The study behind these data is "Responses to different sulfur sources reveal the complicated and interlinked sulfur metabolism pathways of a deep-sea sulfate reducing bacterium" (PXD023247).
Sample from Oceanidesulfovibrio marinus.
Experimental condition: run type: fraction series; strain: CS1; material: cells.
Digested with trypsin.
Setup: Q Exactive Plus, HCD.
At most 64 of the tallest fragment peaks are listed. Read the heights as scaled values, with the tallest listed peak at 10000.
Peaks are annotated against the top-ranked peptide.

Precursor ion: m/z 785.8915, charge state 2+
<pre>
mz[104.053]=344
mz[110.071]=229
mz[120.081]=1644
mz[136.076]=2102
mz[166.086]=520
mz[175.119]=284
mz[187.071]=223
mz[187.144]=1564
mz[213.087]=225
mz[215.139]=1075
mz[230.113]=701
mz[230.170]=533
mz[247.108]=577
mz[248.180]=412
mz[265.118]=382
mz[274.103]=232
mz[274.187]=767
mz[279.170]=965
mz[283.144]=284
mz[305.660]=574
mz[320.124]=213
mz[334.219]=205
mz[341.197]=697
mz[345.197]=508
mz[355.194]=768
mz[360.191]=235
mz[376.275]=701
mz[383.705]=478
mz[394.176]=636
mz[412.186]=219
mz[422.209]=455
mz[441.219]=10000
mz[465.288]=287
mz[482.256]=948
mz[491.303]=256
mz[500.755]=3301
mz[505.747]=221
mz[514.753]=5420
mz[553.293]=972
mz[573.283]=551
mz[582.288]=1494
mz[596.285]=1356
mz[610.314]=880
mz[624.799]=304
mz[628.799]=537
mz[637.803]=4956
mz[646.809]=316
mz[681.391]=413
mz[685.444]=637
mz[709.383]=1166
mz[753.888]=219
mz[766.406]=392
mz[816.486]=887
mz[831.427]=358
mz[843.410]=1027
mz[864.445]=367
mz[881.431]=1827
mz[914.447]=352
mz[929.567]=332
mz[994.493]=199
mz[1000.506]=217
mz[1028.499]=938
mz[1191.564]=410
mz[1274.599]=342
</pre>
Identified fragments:
441.219 → b(7)(2+)
514.753 → b(8)(2+)
637.803 → b(10)-H2O(2+)
136.076 → imm(Y)
881.431 → b(7)
120.081 → imm(F)
187.144 → TL-CO internal
596.285 → b(9)(2+)
709.383 → b(5)
215.139 → TL internal
553.293 → b(3)
279.170 → y(2)
482.256 → b(2)
1028.499 → b(8)
610.314 → b(4)
394.176 → FYT-H2O internal
247.108 → YT-H2O internal
230.170 → whole tag
166.086 → y(1)
345.197 → b(1)
383.705 → b(6)(2+)
681.391 → a(5)
1191.564 → b(9)
766.406 → b(6)
265.118 → YT internal
1274.599 → b(10)-H2O
646.809 → b(10)(2+)
110.071 → imm(H)
505.747 → b(8)-H2O(2+)
412.186 → FYT internal
1000.506 → a(8)
320.124 → GDF internal
Best candidate: [TMT6plex]-DHAGVGDFYTLF, probability 99%
Calculated mass: 1569.7666 Da | Mass error: +1.1 ppm | Share of listed intensity explained: 70% | Cleavages seen: 11 of 11 | From protein: sulfate adenylyltransferase (sat, A0A6P1ZKR7) | Organism: Oceanidesulfovibrio marinus | Measured neutral mass: 1569.768 Da